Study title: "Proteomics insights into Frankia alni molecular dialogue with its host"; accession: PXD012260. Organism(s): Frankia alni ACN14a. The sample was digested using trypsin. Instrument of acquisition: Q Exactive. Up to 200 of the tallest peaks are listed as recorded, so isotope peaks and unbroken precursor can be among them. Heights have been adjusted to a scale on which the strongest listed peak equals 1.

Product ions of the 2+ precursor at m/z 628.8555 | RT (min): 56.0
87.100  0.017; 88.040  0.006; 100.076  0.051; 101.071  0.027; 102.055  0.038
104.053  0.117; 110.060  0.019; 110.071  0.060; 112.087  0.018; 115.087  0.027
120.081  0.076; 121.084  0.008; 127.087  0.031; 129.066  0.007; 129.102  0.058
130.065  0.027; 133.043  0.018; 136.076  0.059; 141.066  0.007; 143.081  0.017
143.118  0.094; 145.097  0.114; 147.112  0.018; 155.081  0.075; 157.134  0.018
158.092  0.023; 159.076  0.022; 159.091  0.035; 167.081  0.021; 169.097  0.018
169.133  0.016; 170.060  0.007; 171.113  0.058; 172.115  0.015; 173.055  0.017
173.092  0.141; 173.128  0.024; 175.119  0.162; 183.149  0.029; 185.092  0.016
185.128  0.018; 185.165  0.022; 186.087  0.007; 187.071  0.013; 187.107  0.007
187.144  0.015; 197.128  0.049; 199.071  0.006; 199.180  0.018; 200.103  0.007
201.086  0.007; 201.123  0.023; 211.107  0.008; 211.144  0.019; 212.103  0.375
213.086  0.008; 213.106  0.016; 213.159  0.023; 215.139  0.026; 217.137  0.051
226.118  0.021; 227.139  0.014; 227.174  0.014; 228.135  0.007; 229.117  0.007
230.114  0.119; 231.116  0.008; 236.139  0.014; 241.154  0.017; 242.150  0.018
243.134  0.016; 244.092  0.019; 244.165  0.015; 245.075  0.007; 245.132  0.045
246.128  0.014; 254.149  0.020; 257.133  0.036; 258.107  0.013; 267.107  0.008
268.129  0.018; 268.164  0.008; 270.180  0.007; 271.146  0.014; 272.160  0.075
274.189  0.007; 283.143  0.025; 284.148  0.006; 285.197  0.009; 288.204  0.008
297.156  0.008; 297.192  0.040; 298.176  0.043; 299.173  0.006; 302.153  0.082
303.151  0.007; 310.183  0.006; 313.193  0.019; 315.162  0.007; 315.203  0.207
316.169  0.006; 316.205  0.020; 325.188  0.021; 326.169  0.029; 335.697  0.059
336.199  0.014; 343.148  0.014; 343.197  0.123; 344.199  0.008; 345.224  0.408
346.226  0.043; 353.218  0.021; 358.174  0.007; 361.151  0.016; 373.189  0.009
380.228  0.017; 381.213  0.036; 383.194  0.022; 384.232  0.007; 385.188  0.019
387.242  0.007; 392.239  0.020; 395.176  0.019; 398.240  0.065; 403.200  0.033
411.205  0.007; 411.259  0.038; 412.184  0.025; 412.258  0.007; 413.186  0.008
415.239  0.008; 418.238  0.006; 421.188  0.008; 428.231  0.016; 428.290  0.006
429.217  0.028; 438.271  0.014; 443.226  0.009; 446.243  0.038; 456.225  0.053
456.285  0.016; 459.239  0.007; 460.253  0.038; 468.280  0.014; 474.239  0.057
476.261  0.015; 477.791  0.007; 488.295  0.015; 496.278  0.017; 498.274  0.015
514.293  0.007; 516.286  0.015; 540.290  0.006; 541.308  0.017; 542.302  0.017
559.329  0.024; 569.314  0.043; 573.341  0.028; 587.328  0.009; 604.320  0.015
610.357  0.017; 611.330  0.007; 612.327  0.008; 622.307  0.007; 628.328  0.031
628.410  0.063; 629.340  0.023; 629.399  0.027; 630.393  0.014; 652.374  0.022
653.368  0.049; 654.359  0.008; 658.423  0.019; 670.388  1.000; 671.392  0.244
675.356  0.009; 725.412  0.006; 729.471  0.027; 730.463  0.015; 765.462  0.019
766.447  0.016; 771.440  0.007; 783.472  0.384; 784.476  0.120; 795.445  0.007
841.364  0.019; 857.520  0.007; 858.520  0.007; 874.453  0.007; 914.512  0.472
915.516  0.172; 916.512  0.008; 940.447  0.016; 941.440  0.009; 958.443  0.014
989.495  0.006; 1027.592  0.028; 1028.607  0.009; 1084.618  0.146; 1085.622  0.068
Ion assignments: 175.119 is y1 +R | 288.204 is y2 +L | 345.224 is y3 +G | 460.253 is y4 +D | 573.341 is y5 +L | 670.388 is y6 +P | 335.697 is y6(2+) | 783.472 is y7 +L | 392.239 is y7(2+) | 914.512 is y8 +M | 1027.592 is y9 +L | 1084.618 is y10 +G | 173.092 is b2 +AT | 230.114 is b3 +G | 343.197 is b4 +L | 474.239 is b5 +M | 587.328 is b6 +L | 158.092 is y1-17 | 443.226 is y4-17 | 652.374 is y6-18 | 653.368 is y6-17 | 765.462 is y7-18 | 766.447 is y7-17 | 155.081 is b2-18 | 212.103 is b3-18 | 325.188 is b4-18 | 456.225 is b5-18 | 569.314 is b6-18 | 145.097 is a2 | 315.203 is a4 | 446.243 is a5 | 559.329 is a6 | 141.066 is int(TG-18) | 143.118 is int(GL-28) | 159.076 is int(TG) | 171.113 is int(GL) | 183.149 is int(LP-28) | 201.123 is int(LD-28) | 211.144 is int(LP) | 217.137 is int(LM-28) | 229.117 is int(LD) | 245.132 is int(LM) | 254.149 is int(TGL-18) | 272.160 is int(TGL) | 302.153 is int(GLM) | 326.169 is int(PLD) | 383.194 is int(PLDG) | 403.200 is int(TGLM) | 415.239 is int(GLML) | 496.278 is int(PLDGL) | 88.040 is imm. D | 104.053 is imm. M | 112.087 is imm. R-17 | 172.115 is int(GL) isotope | 213.106 is b3-18 isotope | 231.116 is b3 isotope | 316.205 is a4 isotope | 336.199 is y6(2+) isotope | 344.199 is b4 isotope | 346.226 is y3 isotope | 671.392 is y6 isotope | 784.476 is y7 isotope | 915.516 is y8 isotope | 916.512 is y8 2nd isotope | 1085.622 is y10 isotope
Candidates:
1) ATGLMLPLDGLR | 99%
PTMs: none
Elemental formula: C55H97N15O16S
Precursor error: +0.5 ppm
Matched intensity: 71%
Cleavages seen: 10 of 11
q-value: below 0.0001
Neutral mass: 1255.696 Da
Order not fixed by the main ion series: A1-T2
Likely also present: DGAAGIVAQLDAQAGAPGFR (3+), giving 173.055 is b2 | 244.092 is b3 | 476.261 is y4 | 604.320 is y6 | 675.356 is y7 | 874.453 is y9